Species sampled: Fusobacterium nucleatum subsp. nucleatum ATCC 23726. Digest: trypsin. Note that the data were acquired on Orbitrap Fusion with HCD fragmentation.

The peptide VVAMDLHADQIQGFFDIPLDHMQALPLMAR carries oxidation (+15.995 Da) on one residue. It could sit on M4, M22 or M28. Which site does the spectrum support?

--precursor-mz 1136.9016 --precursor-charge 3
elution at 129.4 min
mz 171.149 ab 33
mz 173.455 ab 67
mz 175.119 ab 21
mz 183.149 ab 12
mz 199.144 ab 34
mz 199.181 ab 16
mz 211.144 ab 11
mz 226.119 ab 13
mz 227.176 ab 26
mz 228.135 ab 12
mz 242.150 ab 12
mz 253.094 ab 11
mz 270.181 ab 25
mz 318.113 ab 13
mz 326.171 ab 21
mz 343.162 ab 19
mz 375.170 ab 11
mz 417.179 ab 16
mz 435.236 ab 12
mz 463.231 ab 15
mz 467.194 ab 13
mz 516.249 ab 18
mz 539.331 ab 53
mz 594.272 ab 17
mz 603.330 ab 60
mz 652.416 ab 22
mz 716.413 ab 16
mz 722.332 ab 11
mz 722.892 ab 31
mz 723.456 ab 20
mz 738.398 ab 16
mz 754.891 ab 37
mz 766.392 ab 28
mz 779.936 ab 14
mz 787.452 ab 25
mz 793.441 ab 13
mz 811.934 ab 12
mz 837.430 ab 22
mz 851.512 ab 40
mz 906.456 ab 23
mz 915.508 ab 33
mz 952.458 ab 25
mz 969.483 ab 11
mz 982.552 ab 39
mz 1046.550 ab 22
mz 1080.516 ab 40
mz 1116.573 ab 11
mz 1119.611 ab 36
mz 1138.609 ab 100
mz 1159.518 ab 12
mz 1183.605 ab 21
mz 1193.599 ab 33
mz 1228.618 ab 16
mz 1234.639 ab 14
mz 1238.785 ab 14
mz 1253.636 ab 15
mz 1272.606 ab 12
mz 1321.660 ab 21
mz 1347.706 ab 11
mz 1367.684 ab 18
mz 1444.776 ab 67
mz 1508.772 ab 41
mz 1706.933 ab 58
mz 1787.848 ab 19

A fit to y5 at 603.330, y7 at 787.452 and y8 at 915.508 is obtained with M28 and not with M22. Ion evidence (y5 at 603.330, b10 at 1080.516 and y13 at 1508.772) fits M28, not M4. M28 is the site: VVAMDLHADQIQGFFDIPLDHMQALPLM[Oxidation]AR.

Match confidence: 0.99
Matched peaks:
- y1, 175.12
- y5, 603.33
- y6, 716.41
- y7, 787.45
- y8, 915.51
- y9, 1046.55
- y10, 1183.61
- y13, 1508.77
- y13(2+), 754.89
- b2, 199.14
- b3, 270.18
- b5, 516.25
- b7, 766.39
- b8, 837.43
- b9, 952.46
- b10, 1080.52
- b11, 1193.60
- b12, 1321.66
- b16, 1787.85
- y5-64, 539.33
- y6-64, 652.42
- y7-64, 723.46
- y8-64, 851.51
- y9-64, 982.55
- y10-64, 1119.61
- y11-64, 1234.64
- y13-64, 1444.78
- y13-64(2+), 722.89
- a2, 171.15
- a7, 738.40
- AMD internal, 318.11
- DIP internal, 326.17
- VAMD internal, 417.18
- PLDH internal, 463.23
- GFFD internal, 467.19
- PLDHM internal, 594.27
- PLDHMQ internal, 722.33